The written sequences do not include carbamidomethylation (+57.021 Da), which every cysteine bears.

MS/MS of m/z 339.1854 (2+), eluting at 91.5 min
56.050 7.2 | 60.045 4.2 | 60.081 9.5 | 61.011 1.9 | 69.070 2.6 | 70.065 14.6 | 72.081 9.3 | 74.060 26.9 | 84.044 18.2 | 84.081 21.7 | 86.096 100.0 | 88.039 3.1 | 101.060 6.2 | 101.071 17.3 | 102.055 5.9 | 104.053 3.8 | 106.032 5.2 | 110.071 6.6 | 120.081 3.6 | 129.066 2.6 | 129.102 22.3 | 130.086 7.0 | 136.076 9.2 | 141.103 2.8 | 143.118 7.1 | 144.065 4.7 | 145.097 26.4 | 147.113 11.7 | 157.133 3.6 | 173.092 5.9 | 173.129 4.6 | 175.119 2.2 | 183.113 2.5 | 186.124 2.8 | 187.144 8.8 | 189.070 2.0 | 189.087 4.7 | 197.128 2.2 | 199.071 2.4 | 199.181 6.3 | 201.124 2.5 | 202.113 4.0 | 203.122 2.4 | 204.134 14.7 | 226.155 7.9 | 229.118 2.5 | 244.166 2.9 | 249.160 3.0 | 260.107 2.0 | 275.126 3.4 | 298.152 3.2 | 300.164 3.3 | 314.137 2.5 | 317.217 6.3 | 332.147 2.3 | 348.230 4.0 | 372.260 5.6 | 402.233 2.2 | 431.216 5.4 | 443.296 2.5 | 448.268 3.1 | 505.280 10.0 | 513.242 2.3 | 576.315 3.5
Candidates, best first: {"TAGMLGK": 0.98}
Chemical formula: C28H52N8O9S | Precursor error: -2.3 ppm | Intensity explained: 57% | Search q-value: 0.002 | Measured neutral mass: 676.356 Da
Fragment ions: {"147.113": "y1", "204.134": "y2", "317.217": "y3", "505.280": "y5", "576.315": "y6", "173.092": "b2", "129.102": "y1-H2O", "130.086": "y1-NH3", "186.124": "y2-H2O", "513.242": "b6-H2O", "74.060": "a1", "145.097": "a2", "101.071": "internal AG-CO", "129.066": "internal AG", "189.070": "internal GM", "260.107": "internal AGM", "84.081": "K-NH3 immonium", "86.096": "L/I immonium", "104.053": "M immonium"}

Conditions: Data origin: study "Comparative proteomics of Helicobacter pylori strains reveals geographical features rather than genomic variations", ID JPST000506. Experimental condition: organism: Helicobacter pylori. Enzyme used for proteolysis: trypsin.